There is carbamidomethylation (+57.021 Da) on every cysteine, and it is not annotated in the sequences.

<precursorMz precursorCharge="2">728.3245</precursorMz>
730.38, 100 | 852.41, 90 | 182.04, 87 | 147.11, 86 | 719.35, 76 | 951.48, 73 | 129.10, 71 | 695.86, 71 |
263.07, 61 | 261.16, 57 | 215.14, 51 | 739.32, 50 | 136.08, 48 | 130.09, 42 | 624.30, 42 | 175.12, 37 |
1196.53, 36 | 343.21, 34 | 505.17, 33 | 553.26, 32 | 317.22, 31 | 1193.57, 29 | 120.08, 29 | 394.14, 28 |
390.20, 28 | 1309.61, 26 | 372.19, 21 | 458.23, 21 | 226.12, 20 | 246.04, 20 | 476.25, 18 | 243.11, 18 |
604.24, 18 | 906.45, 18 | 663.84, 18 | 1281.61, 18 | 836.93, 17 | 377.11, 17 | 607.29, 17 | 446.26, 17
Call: DM[Oxidation]NQVLDAYENK [0.99]
Chemical formula: C60H94N16O24S
Intensity explained: 51%
Cleavages seen: 10 of 11
Protein's organism: Homo sapiens
Measured neutral mass: 1454.634 Da
Fragment ions:
730.38, 100 = unknown | 852.41, 90 = y7 | 182.04, 87 = unknown | 147.11, 86 = y1 | 719.35, 76 = unknown | 951.48, 73 = y8 | 129.10, 71 = y1-H2O | 695.86, 71 = unknown |
263.07, 61 = b2 | 261.16, 57 = y2 | 215.14, 51 = unknown | 739.32, 50 = y6 | 136.08, 48 = imm. Y | 130.09, 42 = y1-NH3 | 624.30, 42 = y5 | 175.12, 37 = unknown |
1196.53, 36 = unknown | 343.21, 34 = unknown | 505.17, 33 = b4 | 553.26, 32 = y4 | 317.22, 31 = unknown | 1193.57, 29 = y10 | 120.08, 29 = unknown | 394.14, 28 = unknown |
390.20, 28 = y3 | 1309.61, 26 = unknown | 372.19, 21 = y3-H2O | 458.23, 21 = unknown | 226.12, 20 = unknown | 246.04, 20 = unknown | 476.25, 18 = unknown | 243.11, 18 = internal NQ |
604.24, 18 = b5 | 906.45, 18 = unknown | 663.84, 18 = unknown | 1281.61, 18 = unknown | 836.93, 17 = unknown | 377.11, 17 = b3 | 607.29, 17 = unknown | 446.26, 17 = unknown

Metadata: Sampled organism(s): Homo sapiens. Sample conditions: strain: SUM159; material: cancer cells; resistance: MZ1-resistant; extract: total proteome. The sample was digested using trypsin. Fragmentation type: HCD.